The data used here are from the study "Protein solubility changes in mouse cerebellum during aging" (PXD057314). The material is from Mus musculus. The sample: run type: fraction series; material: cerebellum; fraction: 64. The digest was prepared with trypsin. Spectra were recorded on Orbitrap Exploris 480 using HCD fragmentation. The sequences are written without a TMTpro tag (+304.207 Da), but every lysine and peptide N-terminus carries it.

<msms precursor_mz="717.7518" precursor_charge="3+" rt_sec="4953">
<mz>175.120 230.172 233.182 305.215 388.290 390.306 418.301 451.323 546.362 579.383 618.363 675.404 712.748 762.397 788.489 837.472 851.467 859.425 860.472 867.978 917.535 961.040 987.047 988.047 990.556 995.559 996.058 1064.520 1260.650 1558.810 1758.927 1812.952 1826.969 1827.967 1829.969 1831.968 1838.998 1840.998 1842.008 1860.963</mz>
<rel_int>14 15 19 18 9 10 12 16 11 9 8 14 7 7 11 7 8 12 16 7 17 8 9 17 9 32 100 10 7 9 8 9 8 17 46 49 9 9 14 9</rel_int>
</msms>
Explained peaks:
  451.323 y1
  579.383 y2
  837.472 y4
  418.301 b1
  546.362 b2
  675.404 b3
  788.489 b4
  917.535 b5
  390.306 a1
  305.215 whole tag
Top hit: LQELELQREEQK
Assignment confidence: 0.99
Mods: only the fixed ones
Formula: C81[13C]14H161N21[15N]4O30
Calculated monoisotopic mass: 2150.2192 Da
Precursor mass error: +6.7 ppm
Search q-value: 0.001
Source protein: A-kinase anchoring protein 17A (Akap17a, A0AAA9WW07)
Residues: 334-345
Species: Mus musculus
Stretches of unproven order: L6-R8